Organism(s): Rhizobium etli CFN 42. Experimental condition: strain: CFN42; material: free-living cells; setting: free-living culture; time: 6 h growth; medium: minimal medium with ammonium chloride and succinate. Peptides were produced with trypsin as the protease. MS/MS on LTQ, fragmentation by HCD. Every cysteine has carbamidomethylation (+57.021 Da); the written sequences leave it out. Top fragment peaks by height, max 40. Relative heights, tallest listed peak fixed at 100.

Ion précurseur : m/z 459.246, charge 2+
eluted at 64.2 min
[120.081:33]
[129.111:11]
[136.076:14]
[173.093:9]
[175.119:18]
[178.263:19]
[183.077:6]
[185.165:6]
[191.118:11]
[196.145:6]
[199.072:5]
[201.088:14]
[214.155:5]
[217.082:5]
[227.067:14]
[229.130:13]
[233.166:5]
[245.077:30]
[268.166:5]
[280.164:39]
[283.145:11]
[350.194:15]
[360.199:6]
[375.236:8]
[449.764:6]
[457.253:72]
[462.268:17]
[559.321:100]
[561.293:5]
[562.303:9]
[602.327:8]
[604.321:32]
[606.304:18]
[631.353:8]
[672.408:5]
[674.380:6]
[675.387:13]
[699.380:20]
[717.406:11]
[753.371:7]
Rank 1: EAIFPANR
How sure: 99%
Modified residues: none
Bond coverage: 5 of 7
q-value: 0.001
Source protein: Probable translation initiation inhibitor protein (RHE_CH00602, Q2KCL8)
Residues: 5-12
Taxon: Rhizobium etli
Precursor neutral mass: 916.477 Da
Ions assigned: immonium F at 120.08, a2 at 173.09, y1 at 175.12, b2-H2O at 183.08, b2 at 201.09, y4++ at 229.13, y3 at 360.20, y4 at 457.25, y5 at 604.32, y6 at 717.41
Apparently also in the isolation window: EDIPSSLR (2+, m/z 458.74): b2 at 245.08, y3 at 375.24, y4 at 462.27, y5 at 559.32, y6 at 672.41